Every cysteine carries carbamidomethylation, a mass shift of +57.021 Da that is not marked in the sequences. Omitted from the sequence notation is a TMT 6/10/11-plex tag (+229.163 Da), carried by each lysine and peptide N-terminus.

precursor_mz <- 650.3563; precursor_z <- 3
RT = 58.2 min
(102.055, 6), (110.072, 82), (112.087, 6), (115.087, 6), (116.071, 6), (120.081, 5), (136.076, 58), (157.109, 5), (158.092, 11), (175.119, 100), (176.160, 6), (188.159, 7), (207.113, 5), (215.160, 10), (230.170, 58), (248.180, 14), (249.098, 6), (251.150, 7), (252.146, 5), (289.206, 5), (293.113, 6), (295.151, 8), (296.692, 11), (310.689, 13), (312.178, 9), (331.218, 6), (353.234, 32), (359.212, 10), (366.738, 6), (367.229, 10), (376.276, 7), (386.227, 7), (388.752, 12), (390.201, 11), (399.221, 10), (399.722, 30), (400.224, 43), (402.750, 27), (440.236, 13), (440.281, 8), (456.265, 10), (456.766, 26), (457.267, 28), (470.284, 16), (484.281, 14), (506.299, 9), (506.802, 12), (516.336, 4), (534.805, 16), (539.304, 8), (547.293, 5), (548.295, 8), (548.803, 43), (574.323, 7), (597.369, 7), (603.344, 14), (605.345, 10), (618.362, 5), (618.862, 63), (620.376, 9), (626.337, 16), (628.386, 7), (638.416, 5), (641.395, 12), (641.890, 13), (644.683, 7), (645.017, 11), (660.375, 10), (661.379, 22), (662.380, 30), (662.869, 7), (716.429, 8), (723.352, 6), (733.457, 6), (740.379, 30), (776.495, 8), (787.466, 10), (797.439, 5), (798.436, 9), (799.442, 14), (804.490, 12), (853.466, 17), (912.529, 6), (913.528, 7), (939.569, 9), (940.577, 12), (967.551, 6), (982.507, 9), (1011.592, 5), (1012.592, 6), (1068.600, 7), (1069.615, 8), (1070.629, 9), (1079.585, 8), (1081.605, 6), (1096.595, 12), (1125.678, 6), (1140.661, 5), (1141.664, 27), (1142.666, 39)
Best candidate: RAYIAYELNSVQHR (confidence 99%)
PTMs: only the fixed ones; Formula: C84[13C]4H138N25[15N]O24; Monoisotopic mass: 1948.0482 Da; Error: -0.6 ppm; Backbone bonds with an ion: 11 of 13; Protein: Acetyl-CoA carboxylase 1 (Acaca, Q5SWU9); Protein positions: 1155-1168; Measured neutral mass: 1948.047 Da; Stretches of unproven order: R1-Y3
Identified fragments: imm. E = 102.055 | imm. H = 110.072 | imm. R-NH3 = 112.087 | imm. Y = 136.076 | y1-H2O = 157.109 | y1-NH3 = 158.092 | y1 = 175.119 | whole tag = 230.170 | internal YE = 293.113 | y2-NH3 = 295.151 | b3^2+ = 310.689 | y2 = 312.178 | b4^2+ = 367.229 | b5^2+ = 402.750 | y3 = 440.236 | b2-NH3 = 440.281 | b6^2+ = 484.281 | y4 = 539.304 | b7^2+ = 548.803 | b3-NH3 = 603.344 | b8^2+ = 605.345 | b3 = 620.376 | y5 = 626.337 | parent-NH3^3+ = 644.683 | parent-NH3^3+ isotope = 645.017 | b4-NH3 = 716.429 | y6-NH3 = 723.352 | b4 = 733.457 | y6 = 740.379 | a5 = 776.495 | b5-NH3 = 787.466 | b5 = 804.490 | y7 = 853.466 | b6 = 967.551 | y8 = 982.507 | a7 = 1068.600 | b7 = 1096.595

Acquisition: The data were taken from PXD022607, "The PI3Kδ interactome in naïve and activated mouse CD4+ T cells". The sample was taken from Mus musculus. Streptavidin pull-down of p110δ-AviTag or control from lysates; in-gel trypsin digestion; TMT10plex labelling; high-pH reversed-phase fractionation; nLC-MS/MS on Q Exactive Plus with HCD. Conditions of this sample: material: CD4+ T cell blasts; extract: streptavidin affinity purification; mixed: p110δ-AviTag vs control pull-down, unstimulated vs TCR-stimulated. enzyme=trypsin. Spectra were acquired by HCD fragmentation; the instrument was Q Exactive Plus.